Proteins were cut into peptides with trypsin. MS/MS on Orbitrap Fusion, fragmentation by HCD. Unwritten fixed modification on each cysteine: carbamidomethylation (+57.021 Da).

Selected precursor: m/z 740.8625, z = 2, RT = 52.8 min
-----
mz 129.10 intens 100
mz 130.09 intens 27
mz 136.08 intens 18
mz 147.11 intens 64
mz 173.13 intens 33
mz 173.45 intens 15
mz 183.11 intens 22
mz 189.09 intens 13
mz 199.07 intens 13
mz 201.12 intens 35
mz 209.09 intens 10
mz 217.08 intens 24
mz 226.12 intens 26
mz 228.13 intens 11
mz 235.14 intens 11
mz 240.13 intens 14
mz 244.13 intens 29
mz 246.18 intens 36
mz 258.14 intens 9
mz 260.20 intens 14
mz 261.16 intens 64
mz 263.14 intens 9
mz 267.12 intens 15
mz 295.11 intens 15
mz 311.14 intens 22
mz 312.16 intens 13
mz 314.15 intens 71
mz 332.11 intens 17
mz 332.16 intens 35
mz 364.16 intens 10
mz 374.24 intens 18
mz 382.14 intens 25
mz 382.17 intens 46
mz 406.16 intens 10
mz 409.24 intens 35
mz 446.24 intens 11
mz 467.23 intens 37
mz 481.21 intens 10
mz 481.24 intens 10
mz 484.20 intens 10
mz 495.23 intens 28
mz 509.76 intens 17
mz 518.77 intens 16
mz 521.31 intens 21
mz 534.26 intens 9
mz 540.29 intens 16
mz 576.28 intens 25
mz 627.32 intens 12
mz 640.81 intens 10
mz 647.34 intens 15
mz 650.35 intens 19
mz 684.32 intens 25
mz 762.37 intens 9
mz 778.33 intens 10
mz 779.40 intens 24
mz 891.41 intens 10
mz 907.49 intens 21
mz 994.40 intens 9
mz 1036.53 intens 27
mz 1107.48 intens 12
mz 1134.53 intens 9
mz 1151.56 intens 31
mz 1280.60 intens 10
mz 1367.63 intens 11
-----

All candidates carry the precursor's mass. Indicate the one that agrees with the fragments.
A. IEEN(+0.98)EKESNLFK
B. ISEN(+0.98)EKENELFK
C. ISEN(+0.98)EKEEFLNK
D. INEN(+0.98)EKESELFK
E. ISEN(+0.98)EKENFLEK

C = ISEN(+0.98)EKEEFLNK.

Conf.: 0.99
Peaks accounted for: 147.11 y1 +K, 261.16 y2 +N, 374.24 y3 +L, 521.31 y4 +F, 650.35 y5 +E, 779.40 y6 +E, 907.49 y7 +K, 1036.53 y8 +E, 518.77 y8 2+, 1151.56 y9 +N(+0.98), 576.28 y9 2+, 1280.60 y10 +E, 640.81 y10 2+, 1367.63 y11 +S, 684.32 y11 2+, 201.12 b2 +IS, 1107.48 b9, 129.10 y1-H2O, 130.09 y1-NH3, 244.13 y2-NH3, 762.37 y6-NH3, 509.76 y8-H2O 2+, 1134.53 y9-NH3, 183.11 b2-H2O, 312.16 b3-H2O, 173.13 a2, 189.09 internal SE-CO, 199.07 internal SE-H2O, 217.08 internal SE, 228.13 internal LN, 240.13 internal EK-H2O, 258.14 internal EK, 332.11 internal SEN(+0.98), 406.16 internal EEF, 534.26 internal KEEF